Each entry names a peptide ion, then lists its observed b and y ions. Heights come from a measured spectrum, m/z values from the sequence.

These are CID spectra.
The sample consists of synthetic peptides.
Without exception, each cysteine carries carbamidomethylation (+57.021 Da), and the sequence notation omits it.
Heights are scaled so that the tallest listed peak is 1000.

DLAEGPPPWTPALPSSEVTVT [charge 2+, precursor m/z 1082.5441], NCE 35
(1945.954 : 7) (b19),
(1864.933 : 10) (y18),
(1844.906 : 80) (b18),
(1745.838 : 41) (b17),
(1735.890 : 146) (y17),
(1678.869 : 47) (y16),
(1616.796 : 28) (b16),
(1581.816 : 14) (y15),
(1529.763 : 17) (b15),
(1484.763 : 8) (y14),
(1442.731 : 23) (b14),
(1387.710 : 5) (y13),
(1345.679 : 712) (b13),
(1232.595 : 151) (b12),
(1201.631 : 449) (y12),
(1161.557 : 5) (b11),
(1100.583 : 673) (y11),
(1064.505 : 1000) (b10),
(1003.531 : 9) (y10),
(963.457 : 802) (b9),
(932.494 : 127) (y9),
(819.409 : 393) (y8),
(777.378 : 6) (b8),
(722.357 : 3) (y7),
(680.325 : 11) (b7),
(635.325 : 6) (y6),
(583.272 : 111) (b6),
(548.293 : 6) (y5),
(486.219 : 38) (b5),
(429.198 : 110) (b4),
(419.250 : 6) (y4),
(320.182 : 6) (y3),
(300.155 : 1) (b3)

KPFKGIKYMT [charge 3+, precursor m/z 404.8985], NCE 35
(987.533 : 1) (y8),
(962.582 : 1) (b8),
(840.465 : 21) (y7),
(799.519 : 9) (b7),
(712.370 : 53) (y6),
(671.424 : 49) (b6),
(655.348 : 22) (y5),
(558.340 : 26) (b5),
(547.315 : 989) (b9++),
(542.797 : 1000) (y9++),
(501.318 : 121) (b4),
(494.270 : 67) (y8++),
(481.795 : 45) (b8++),
(420.736 : 21) (y7++),
(414.169 : 12) (y3),
(400.263 : 1) (b7++),
(373.223 : 202) (b3),
(356.689 : 61) (y6++),
(336.216 : 120) (b6++),
(328.178 : 35) (y5++),
(279.674 : 9) (b5++),
(271.636 : 11) (y4++),
(251.163 : 20) (b4++),
(251.106 : 20) (y2),
(226.155 : 44) (b2),
(187.115 : 10) (b3++),
(120.066 : 177) (y1)

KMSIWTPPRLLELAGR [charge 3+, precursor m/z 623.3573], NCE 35
(1565.887 : 1) (b13),
(1222.727 : 1) (y11),
(1210.677 : 1) (b10),
(1121.679 : 1) (y10),
(1024.626 : 1) (y9),
(941.491 : 1) (b8),
(927.573 : 2) (y8),
(870.485 : 879) (y15++),
(847.477 : 11) (b15++),
(844.439 : 6) (b7),
(804.965 : 1000) (y14++),
(783.447 : 21) (b13++),
(771.472 : 18) (y7),
(761.449 : 171) (y13++),
(747.386 : 34) (b6),
(726.905 : 32) (b12++),
(704.907 : 506) (y12++),
(662.384 : 7) (b11++),
(658.388 : 10) (y6),
(646.338 : 16) (b5),
(611.867 : 329) (y11++),
(561.343 : 249) (y10++),
(549.300 : 11) (b9++),
(545.304 : 16) (y5),
(512.817 : 18) (y9++),
(471.249 : 4) (b8++),
(464.290 : 9) (y8++),
(460.259 : 30) (b4),
(416.262 : 49) (y4),
(386.240 : 3) (y7++),
(374.197 : 12) (b6++),
(347.175 : 10) (b3),
(329.698 : 6) (y6++),
(303.178 : 6) (y3),
(273.156 : 1) (y5++),
(260.143 : 24) (b2),
(232.140 : 3) (y2),
(208.634 : 1) (y4++),
(175.119 : 1) (y1)

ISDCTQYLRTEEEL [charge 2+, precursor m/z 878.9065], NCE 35
(1643.722 : 3) (y13),
(1625.711 : 6) (b13),
(1556.690 : 23) (y12),
(1496.669 : 260) (b12),
(1441.663 : 32) (y11),
(1367.626 : 322) (b11),
(1281.632 : 100) (y10),
(1238.583 : 124) (b10),
(1180.584 : 160) (y9),
(1137.536 : 452) (b9),
(1052.526 : 377) (y8),
(981.435 : 291) (b8),
(889.463 : 319) (y7),
(868.351 : 127) (b7),
(822.365 : 158) (y13++),
(813.359 : 1000) (b13++),
(778.849 : 91) (y12++),
(776.378 : 859) (y6),
(748.838 : 372) (b12++),
(721.335 : 66) (y11++),
(705.287 : 131) (b6),
(684.317 : 88) (b11++),
(641.320 : 18) (y10++),
(620.277 : 146) (y5),
(590.796 : 12) (y9++),
(577.229 : 29) (b5),
(569.271 : 19) (b9++),
(519.230 : 25) (y4),
(476.181 : 28) (b4),
(445.235 : 16) (y7++),
(390.187 : 64) (y3),
(316.150 : 27) (b3),
(261.145 : 18) (y2)